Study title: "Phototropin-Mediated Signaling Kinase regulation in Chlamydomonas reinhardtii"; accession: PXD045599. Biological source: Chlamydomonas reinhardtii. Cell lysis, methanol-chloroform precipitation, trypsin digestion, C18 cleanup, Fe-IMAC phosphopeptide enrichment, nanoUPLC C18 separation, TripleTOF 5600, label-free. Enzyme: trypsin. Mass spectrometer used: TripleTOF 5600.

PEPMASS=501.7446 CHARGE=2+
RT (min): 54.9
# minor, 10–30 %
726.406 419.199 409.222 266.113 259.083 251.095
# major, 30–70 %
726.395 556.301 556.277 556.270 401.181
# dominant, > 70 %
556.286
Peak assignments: 556.286 [y4]; 726.395 [y6]; 409.222 [y3]
Rank 1: EM[Oxidation]AVFAYR, probability 90%
Modified residues: oxidation on M2
Elemental formula: C45H67N11O13S
Bonds covered: 3 of 7
Observed mass: 1001.475 Da